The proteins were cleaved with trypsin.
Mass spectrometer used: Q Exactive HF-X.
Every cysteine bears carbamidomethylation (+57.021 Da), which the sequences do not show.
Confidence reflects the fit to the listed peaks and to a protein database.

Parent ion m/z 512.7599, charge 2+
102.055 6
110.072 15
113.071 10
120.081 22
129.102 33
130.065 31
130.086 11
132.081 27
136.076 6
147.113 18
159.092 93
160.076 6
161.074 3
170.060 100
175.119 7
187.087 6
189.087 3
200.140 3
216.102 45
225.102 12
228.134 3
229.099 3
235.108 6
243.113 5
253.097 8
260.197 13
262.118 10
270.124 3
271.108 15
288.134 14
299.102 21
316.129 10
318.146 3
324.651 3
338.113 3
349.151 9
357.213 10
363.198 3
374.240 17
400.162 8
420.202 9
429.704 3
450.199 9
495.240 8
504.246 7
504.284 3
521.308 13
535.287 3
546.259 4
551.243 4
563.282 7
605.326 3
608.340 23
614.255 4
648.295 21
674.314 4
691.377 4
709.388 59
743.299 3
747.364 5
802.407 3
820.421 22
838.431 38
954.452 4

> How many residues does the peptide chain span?
The peptide has 8 residues.

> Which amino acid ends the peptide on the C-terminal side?
K, that is, lysine.

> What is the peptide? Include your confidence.
WETSFNLK
ID confidence: 99%

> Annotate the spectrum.
  102.055 Imm-E
  120.081 Imm-F
  129.102 y1-H2O
  130.086 y1-NH3
  147.113 y1
  159.092 Imm-W
  189.087 int. TS
  200.140 int. NL-CO
  228.134 int. NL
  235.108 int. SF
  260.197 y2
  262.118 int. FN
  288.134 a2
  316.129 b2
  349.151 int. SFN
  357.213 y3-NH3
  374.240 y3
  450.199 int. TSFN
  504.246 precursor-NH3^2
  504.284 y4-NH3
  521.308 y4
  608.340 y5
  691.377 y6-H2O
  709.388 y6
  820.421 y7-H2O
  838.431 y7
Probable co-eluting peptide: DFHVDEQTTVKVPMMNR (4+, m/z 512.50): y1 175.119, b3 400.162, y3 420.202, y4 551.243, b5 614.255, y5 648.295, b6 743.299, y6 747.364